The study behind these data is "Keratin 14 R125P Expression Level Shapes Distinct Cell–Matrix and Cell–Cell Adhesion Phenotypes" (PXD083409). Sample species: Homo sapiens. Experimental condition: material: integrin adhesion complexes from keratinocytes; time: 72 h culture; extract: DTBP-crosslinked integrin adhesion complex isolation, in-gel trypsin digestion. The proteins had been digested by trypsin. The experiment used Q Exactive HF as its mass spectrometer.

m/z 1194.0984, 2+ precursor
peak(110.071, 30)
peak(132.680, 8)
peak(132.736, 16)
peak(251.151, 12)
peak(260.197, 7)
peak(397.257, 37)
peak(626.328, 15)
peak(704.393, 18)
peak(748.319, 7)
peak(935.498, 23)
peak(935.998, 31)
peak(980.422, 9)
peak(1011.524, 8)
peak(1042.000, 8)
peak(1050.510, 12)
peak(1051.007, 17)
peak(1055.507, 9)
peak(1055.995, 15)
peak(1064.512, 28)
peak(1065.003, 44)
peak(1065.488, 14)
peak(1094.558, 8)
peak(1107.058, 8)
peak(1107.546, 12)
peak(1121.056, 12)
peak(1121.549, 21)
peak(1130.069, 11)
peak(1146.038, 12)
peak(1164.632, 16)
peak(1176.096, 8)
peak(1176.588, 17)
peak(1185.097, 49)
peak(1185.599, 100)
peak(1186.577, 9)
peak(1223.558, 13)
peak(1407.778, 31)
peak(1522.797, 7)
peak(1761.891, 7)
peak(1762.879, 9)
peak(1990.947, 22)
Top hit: EATTDFTVDSRPLTQVGGDHIK (confidence 0.90)
Molecular formula: C102H163N29O37
Calculated monoisotopic mass: 2386.1765 Da
Mass error: +2.4 ppm
Bond coverage: 8 of 21
Protein: Filamin-B (FLNB, O75369)
Location: 1246-1267
Order not fixed by the main ion series: E1-D5, F6-V8, S10-R11, P12-V16, G17-D19
Annotation: 110.071 [imm. H]; 251.151 [HI internal]; 260.197 [y_2+]; 397.257 [y_3+]; 626.328 [y_6+]; 704.393 [y_13++]; 748.319 [b_7-H2O+]; 935.498 [y_17++]; 935.998 [y_17++ iso1]; 980.422 [b_9+]; 1055.507 [b_20-H2O++]; 1055.995 [b_20-NH3++]; 1064.512 [b_20++]; 1121.056 [b_21++]; 1121.549 [b_21++ iso1]; 1164.632 [y_11+]; 1185.097 [parent-H2O++]; 1185.599 [parent-NH3++]; 1223.558 [b_11+]; 1407.778 [y_13+]; 1522.797 [y_14+]; 1761.891 [b_16+]; 1990.947 [b_19+]